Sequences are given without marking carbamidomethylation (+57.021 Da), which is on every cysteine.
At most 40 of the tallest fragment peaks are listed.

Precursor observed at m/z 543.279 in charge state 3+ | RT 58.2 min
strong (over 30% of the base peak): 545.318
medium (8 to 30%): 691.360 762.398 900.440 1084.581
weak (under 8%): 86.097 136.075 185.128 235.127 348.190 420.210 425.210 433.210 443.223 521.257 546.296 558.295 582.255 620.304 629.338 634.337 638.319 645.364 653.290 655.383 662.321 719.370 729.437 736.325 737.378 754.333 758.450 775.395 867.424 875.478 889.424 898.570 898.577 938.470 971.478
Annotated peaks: 86.097 = imm L/I, 420.210 = y_4, 425.210 = b_8-NH3++, 521.257 = y_5, 634.337 = y_6, 662.321 = b_13++, 691.360 = y_7, 736.325 = b_7-NH3, 737.378 = y_15-NH3++, 762.398 = y_8, 875.478 = y_9
Likeliest peptide: HVTDQATLAGLTDSAK (prob. 85%) / HVTDEAVLAGLTDSAK isolated at M+1 (prob. 5%)
Molecular formula: C68H114N20O26 | Matched intensity: 21% | Cleavages seen: 7 of 15 | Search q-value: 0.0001 | Protein match: oligopeptidase A (prlC, A0AAE2U3L3) | Neutral mass: 1626.815 Da | Order not shown by the fragments: H1-T7, S14-K16

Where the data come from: Sample: Pseudomonas fluorescens. Experimental condition: material: cells; medium: BHI broth; time: 24 h growth; extract: whole-cell lysate, tryptic digest. The digesting enzyme was trypsin. Measured on TripleTOF 6600.